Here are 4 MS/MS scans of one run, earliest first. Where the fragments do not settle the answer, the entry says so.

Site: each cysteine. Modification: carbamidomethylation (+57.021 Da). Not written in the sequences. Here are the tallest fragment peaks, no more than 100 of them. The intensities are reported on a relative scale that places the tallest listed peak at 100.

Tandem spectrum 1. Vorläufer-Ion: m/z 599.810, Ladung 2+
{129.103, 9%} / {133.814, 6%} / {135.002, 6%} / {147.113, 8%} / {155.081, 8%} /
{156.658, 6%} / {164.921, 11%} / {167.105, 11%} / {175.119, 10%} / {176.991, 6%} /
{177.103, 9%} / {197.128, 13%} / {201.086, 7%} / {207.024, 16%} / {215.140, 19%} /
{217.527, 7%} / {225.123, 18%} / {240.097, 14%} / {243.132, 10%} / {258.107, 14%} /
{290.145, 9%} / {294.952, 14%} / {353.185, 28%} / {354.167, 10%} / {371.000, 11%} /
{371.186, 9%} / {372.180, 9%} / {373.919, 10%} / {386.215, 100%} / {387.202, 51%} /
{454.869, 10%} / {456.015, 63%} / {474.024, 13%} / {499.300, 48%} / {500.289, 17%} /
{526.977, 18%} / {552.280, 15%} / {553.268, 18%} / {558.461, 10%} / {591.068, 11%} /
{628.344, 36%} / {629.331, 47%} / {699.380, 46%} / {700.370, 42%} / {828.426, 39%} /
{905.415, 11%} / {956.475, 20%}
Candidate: ELQQ(+0.98)AELPNR
Confidence: favoured, 80%
Other possibilities: ELQQAELPN(+0.98)R, outside chance, 15%
Localization is not certain.
Fragment annotation under the best match: [(175.12, "y1"), (386.22, "y3"), (499.30, "y4"), (628.34, "y5"), (699.38, "y6"), (828.43, "y7"), (956.48, "y8"), (243.13, "b2"), (371.19, "b3"), (225.12, "b2-H2O"), (353.19, "b3-H2O"), (354.17, "b3-NH3"), (553.27, "b5-H2O"), (215.14, "a2"), (201.09, "internal-Q(+0.98)A"), (258.11, "internal-QQ(+0.98)")]

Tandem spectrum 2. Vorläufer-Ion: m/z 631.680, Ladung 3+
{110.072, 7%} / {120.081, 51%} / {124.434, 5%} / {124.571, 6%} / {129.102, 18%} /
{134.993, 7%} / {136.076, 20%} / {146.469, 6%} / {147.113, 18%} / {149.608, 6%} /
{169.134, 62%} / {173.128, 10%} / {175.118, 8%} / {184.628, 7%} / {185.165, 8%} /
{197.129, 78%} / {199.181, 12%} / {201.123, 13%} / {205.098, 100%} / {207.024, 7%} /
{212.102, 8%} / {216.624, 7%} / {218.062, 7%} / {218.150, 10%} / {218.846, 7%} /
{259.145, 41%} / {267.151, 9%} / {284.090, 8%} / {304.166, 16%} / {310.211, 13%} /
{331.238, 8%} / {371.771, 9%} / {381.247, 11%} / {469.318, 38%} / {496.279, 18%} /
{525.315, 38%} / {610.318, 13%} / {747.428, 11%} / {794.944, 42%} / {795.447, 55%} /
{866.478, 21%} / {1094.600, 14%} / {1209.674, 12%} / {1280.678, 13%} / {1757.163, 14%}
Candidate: FGVPVIADGGIQ(+0.98)NVGHIAK
Confidence: uncertain, 50%
Other possibilities: FGVPVIADGGIQN(+0.98)VGHIAK, uncertain, 40%
Localization is not certain.
Fragment annotation under the best match: [(147.11, "y1"), (218.15, "y2"), (331.24, "y3"), (525.32, "y5"), (1094.60, "y11"), (1280.68, "y13"), (795.45, "y16(2+)"), (205.10, "b2"), (304.17, "b3"), (129.10, "y1-H2O"), (201.12, "y2-NH3"), (310.21, "internal-PVI"), (381.25, "internal-PVIA"), (496.28, "internal-PVIAD"), (110.07, "imm(H)"), (120.08, "imm(F)")]

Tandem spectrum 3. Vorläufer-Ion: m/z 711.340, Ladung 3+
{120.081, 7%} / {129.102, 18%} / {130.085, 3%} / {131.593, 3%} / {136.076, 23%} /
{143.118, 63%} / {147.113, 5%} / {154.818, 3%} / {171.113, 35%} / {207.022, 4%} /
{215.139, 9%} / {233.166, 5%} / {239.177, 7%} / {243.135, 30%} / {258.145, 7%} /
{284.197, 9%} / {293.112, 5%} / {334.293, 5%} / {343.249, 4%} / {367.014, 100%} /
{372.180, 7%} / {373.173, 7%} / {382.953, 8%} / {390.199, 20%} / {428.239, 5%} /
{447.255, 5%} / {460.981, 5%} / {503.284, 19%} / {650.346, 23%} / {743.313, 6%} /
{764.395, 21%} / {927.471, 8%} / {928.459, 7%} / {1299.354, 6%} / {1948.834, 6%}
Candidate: GILEEYEKENYNFLNQ(+0.98)K
Confidence: favoured, 65%
Other possibilities: GILEEYEKENYNFLN(+0.98)QK, outside chance, 25%
Localization is not certain.
Fragment annotation under the best match: [(147.11, "y1"), (390.20, "y3"), (503.28, "y4"), (650.35, "y5"), (764.40, "y6"), (171.11, "b2"), (284.20, "b3"), (129.10, "y1-H2O"), (130.09, "y1-NH3"), (258.15, "y2-H2O"), (373.17, "y3-NH3"), (143.12, "a2"), (215.14, "internal-LE-CO"), (243.14, "internal-LE"), (293.11, "internal-EY"), (372.18, "internal-LEE"), (120.08, "imm(F)"), (136.08, "imm(Y)")]

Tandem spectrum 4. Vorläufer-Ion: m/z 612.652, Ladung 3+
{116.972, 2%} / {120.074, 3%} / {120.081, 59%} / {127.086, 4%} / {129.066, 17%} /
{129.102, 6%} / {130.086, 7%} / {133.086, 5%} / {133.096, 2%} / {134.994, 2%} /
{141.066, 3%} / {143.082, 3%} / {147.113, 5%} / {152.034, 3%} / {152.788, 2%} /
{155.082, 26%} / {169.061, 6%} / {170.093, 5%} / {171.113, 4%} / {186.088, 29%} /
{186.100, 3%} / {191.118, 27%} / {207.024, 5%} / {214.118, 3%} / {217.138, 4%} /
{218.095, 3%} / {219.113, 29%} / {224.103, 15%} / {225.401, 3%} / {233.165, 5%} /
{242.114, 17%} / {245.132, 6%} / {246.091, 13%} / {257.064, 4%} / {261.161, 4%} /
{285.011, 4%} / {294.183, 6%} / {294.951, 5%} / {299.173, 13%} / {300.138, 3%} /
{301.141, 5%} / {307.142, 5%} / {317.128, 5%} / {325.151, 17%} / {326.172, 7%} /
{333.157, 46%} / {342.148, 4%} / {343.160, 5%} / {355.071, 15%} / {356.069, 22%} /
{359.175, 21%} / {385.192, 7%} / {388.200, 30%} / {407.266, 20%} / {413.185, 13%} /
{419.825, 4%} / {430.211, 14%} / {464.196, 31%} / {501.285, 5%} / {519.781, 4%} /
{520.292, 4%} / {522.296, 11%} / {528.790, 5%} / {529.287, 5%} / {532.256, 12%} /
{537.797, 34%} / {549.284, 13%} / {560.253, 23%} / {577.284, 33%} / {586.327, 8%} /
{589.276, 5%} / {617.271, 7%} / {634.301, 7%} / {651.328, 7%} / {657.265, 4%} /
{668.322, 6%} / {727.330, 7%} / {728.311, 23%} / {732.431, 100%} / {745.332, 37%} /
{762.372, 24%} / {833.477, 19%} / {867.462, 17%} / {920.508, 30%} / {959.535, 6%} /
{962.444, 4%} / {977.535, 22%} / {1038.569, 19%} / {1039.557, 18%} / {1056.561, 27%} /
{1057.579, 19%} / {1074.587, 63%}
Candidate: FANMLGQPGSTPLDLFK
Confidence: secure, 99%
Fragment annotation: [(147.11, "y1"), (294.18, "y2"), (407.27, "y3"), (522.30, "y4"), (732.43, "y6"), (833.48, "y7"), (920.51, "y8"), (977.54, "y9"), (1074.59, "y10"), (537.80, "y10(2+)"), (219.11, "b2"), (333.16, "b3"), (464.20, "b4"), (577.28, "b5"), (634.30, "b6"), (762.37, "b7"), (129.10, "y1-H2O"), (130.09, "y1-NH3"), (959.54, "y9-H2O"), (1056.56, "y10-H2O"), (528.79, "y10-H2O(2+)"), (529.29, "y10-NH3(2+)"), (560.25, "b5-NH3"), (617.27, "b6-NH3"), (745.33, "b7-NH3"), (191.12, "a2"), (549.28, "a5"), (127.09, "internal-PG-CO"), (155.08, "internal-PG"), (171.11, "internal-LG"), (186.09, "internal-AN"), (217.14, "internal-ML-CO"), (218.10, "internal-NM-CO"), (224.10, "internal-PGS-H2O"), (233.17, "internal-LF-CO"), (242.11, "internal-PGS"), (245.13, "internal-ML"), (246.09, "internal-NM"), (261.16, "internal-LF"), (299.17, "internal-LGQ"), (317.13, "internal-ANM"), (326.17, "internal-PLD"), (343.16, "internal-PGST"), (359.18, "internal-NML"), (430.21, "internal-ANML"), (586.33, "internal-PLDLF"), (120.08, "imm(F)")]

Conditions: The sample derives from Homo sapiens. Digestion: trypsin. Frag. method: HCD.